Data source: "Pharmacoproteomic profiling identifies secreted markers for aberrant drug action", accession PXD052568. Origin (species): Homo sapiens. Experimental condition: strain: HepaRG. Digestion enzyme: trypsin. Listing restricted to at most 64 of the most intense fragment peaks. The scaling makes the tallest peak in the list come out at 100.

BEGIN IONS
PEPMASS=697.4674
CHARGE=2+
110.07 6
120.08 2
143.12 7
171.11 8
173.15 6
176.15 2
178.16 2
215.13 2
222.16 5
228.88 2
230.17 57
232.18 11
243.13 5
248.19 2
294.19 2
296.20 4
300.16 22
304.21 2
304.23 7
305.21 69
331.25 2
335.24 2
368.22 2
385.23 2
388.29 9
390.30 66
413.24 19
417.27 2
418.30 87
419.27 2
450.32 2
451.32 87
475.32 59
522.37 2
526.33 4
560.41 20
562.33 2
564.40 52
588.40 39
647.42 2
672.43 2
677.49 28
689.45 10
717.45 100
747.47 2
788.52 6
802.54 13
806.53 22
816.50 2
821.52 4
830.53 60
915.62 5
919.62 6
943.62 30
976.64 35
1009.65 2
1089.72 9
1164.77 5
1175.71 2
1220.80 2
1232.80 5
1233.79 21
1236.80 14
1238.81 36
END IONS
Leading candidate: (tmtpro)-IGIEIIK(tmtpro)
Est. probability: 0.99
Modified residues: a TMTpro tag on the N-terminus and a TMTpro tag on K7
Chemical formula: C53[13C]14H118N10[15N]4O16
Calculated mass: 1392.9201 Da
Error: +0.1 ppm
Explained intensity: 78%
Bonds covered: 6 of 6
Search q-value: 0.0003
Residues whose order the peaks leave open: none
Fragment ions:
717.45 → b4+
418.30 → b1+
451.32 → y1+
305.21 → intact tag
390.30 → a1+
830.53 → b5+
475.32 → b2+
564.40 → y2+
588.40 → b3+
976.64 → y6+
943.62 → b6+
677.49 → y3+
806.53 → y4+
300.16 → internal GIE
560.41 → a3+
413.24 → internal GIEI
802.54 → a5+
689.45 → a4+
171.11 → internal GI
143.12 → internal GI-CO
788.52 → y4-H2O+
919.62 → y5+
243.13 → internal IE
915.62 → a6+